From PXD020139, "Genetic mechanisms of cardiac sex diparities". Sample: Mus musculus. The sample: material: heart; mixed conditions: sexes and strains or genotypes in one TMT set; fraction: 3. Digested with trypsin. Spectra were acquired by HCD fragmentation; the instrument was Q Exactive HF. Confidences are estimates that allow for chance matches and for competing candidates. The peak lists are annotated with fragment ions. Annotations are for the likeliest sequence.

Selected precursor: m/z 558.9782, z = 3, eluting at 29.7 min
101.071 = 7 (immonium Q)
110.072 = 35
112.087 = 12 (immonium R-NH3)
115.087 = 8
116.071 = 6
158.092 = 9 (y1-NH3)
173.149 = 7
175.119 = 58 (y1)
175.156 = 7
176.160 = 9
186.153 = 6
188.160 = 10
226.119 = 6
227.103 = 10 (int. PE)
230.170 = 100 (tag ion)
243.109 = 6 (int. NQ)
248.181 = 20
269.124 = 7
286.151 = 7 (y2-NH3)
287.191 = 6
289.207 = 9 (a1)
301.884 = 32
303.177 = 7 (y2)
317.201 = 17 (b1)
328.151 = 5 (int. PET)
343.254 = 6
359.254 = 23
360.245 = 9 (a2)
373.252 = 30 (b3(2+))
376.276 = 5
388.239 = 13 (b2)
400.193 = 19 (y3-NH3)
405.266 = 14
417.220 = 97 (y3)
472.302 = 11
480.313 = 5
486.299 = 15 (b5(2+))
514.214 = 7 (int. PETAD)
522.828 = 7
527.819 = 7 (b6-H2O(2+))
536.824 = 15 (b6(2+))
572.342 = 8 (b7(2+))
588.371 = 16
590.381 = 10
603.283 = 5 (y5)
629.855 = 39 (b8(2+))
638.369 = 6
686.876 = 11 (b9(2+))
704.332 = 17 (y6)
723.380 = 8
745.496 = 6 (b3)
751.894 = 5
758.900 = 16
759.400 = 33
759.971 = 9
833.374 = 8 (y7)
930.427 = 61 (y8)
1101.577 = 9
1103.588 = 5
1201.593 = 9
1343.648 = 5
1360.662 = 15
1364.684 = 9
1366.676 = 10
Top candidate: [TMT6plex]-SAK[TMT6plex]PETADNQR
Probability: 99%
Modified residues: a TMT 6/10/11-plex tag on the N-terminus and a TMT 6/10/11-plex tag on K3
Molecular formula: C64[13C]8H121N19[15N]2O24
Monoisotopic mass: 1673.9102 Da
Precursor error: +1.5 ppm
Bond coverage: 10 of 10
Observed mass: 1673.913 Da
Residues whose order the peaks leave open: none